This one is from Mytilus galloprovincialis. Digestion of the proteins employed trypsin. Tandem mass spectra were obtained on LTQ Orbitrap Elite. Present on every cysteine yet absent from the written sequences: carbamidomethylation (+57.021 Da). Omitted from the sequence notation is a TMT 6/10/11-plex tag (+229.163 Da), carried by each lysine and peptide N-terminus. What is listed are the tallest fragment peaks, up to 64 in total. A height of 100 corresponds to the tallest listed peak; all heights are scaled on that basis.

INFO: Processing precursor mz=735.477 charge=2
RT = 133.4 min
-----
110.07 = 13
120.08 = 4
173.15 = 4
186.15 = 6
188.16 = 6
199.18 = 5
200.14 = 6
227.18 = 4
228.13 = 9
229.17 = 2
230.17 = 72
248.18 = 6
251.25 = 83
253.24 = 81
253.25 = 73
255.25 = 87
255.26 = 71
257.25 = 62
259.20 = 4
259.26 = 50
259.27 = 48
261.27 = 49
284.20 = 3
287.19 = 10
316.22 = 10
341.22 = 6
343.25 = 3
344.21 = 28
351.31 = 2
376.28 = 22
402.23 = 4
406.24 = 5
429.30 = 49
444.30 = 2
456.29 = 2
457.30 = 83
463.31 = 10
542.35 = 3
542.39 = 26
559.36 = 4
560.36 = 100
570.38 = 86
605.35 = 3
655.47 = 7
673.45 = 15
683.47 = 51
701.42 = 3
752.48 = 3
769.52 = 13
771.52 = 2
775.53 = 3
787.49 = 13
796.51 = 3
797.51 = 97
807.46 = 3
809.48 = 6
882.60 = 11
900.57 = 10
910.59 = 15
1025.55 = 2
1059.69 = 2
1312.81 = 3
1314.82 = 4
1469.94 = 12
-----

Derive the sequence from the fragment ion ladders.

With a charge of 2+, the precursor at m/z 735.477 amounts to 1468.939 Da as a neutral molecule.

y series, read from the C-terminus, starting from water plus a proton (19.018):
y1 376.28: +357.26 = K(+229.16)
y2 463.31: +87.03 = S
y3 560.36: +97.05 = P
y4 673.45: +113.09 = L/I
y5 787.49: +114.04 = N
y6 900.57: +113.08 = L/I
Going from the last y ion to the whole peptide (MH+): 569.38 = an unread stretch

b series, read from the N-terminus, beginning at a proton (1.007):
b1 287.19: +286.18 = G with the terminal +229.16
b2 344.21: +57.02 = G
b3 457.30: +113.09 = L/I
b4 570.38: +113.08 = L/I
b5 683.47: +113.09 = L/I
b6 797.51: +114.04 = N
b7 910.59: +113.08 = L/I
Mass difference, last b ion to MH+ minus H2O: 541.35 = an unread stretch

The peptide assignment is GGLIINIPSK, for which the calculated mass is 1468.938 Da. Caveat: nothing in these steps tells L from I.

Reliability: 99%
Peak assignments: 376.28 y1, 463.31 y2, 560.36 y3, 673.45 y4, 787.49 y5, 900.57 y6, 287.19 b1, 344.21 b2, 457.30 b3, 570.38 b4, 683.47 b5, 797.51 b6, 910.59 b7, 542.35 y3-H2O, 259.20 a1, 316.22 a2, 429.30 a3, 542.39 a4, 655.47 a5, 769.52 a6, 882.60 a7, 1469.94 precursor, 199.18 internal LI-CO, 200.14 internal IN-CO, 227.18 internal LI, 228.13 internal IN, 284.20 internal GLI, 341.22 internal IIN, 230.17 intact tag